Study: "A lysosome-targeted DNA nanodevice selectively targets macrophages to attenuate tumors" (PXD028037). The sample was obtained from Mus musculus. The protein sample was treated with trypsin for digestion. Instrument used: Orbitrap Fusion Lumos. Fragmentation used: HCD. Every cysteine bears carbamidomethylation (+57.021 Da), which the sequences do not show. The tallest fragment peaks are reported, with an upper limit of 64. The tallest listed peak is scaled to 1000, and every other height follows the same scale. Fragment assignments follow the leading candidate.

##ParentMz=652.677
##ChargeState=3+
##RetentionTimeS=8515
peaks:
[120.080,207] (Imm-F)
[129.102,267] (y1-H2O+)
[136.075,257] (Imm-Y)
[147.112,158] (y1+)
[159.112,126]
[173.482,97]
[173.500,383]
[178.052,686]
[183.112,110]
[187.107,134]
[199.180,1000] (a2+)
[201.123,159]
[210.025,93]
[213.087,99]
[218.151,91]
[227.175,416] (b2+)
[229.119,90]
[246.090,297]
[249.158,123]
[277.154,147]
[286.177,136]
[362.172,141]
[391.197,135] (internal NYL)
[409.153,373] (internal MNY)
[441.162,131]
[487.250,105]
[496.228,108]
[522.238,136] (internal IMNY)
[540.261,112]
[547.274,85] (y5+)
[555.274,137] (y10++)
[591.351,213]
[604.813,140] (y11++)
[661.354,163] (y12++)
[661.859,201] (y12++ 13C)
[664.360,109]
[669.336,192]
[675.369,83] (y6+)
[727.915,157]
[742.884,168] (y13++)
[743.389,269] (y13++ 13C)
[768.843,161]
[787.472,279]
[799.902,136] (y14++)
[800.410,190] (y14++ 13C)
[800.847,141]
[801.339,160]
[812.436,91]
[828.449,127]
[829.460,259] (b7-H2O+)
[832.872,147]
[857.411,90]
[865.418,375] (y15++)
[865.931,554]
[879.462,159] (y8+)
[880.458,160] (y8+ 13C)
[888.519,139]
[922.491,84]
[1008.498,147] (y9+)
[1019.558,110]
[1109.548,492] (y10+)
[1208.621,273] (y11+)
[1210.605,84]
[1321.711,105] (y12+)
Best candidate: LIMNYLVTEGFKEAAEK [0.98]
PTMs: none
Molecular formula: C89H142N20O27S
Monoisotopic mass: 1955.0074 Da
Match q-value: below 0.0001
Source protein: Glucose-induced degradation protein 8 homolog (Gid8, Q9D7M1)
Neutral mass: 1955.009 Da
Probably mixed in: SVVMTPVPLFSK, charge 2, m/z 652.87; its peaks: 187.107: b2+; 286.177: b3+; 591.351: y5+; 787.472: y7+; 888.519: y8+; 1019.558: y9+